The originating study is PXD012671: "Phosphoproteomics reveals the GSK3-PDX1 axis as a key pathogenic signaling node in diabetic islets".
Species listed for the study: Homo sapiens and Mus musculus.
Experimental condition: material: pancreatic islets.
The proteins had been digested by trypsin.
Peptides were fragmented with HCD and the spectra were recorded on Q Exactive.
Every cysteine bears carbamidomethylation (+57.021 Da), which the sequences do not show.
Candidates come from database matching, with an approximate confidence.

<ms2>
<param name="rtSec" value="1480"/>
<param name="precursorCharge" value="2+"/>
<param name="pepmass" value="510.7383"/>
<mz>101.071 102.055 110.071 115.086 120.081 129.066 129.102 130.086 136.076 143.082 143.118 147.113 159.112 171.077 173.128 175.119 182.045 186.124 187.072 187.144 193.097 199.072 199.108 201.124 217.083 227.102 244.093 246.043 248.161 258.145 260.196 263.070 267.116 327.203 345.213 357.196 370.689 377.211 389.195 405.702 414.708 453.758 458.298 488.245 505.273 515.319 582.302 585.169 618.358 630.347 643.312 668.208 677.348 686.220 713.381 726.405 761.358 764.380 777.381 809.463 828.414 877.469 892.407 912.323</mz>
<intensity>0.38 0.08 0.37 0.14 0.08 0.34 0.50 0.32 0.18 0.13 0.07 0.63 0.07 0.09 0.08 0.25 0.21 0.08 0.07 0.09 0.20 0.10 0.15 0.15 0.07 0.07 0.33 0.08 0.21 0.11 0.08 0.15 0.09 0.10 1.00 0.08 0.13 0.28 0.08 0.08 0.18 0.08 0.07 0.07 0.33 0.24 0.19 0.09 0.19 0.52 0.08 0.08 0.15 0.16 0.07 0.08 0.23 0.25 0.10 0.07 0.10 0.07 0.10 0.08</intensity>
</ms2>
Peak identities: 101.07 [a2+], 129.07 [b2+], 129.10 [y1-H2O+], 130.09 [y1-NH3+], 147.11 [y1+], 244.09 [b3+], 248.16 [y2+], 327.20 [y3-H2O+], 345.21 [y3+], 357.20 [y7-CH4SO++], 389.20 [y7++], 458.30 [y4+], 515.32 [y5+], 630.35 [y6+], 713.38 [y7-CH4SO+], 777.38 [y7+], 828.41 [y8-CH4SO+], 892.41 [y8+]
Match: GADM[Oxidation]N[Deamidated]GLPTK, probability 0.99
Modifications: oxidation on M4 and deamidation on N5; Formula: C41H69N11O17S; Backbone bonds with an ion: 8 of 9; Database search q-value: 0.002; Protein match: UPF0729 protein C18orf32 (C18orf32, Q8TCD1); Position in protein: 56-65; Precursor neutral mass: 1019.462 Da; Residues whose order the peaks leave open: G1-A2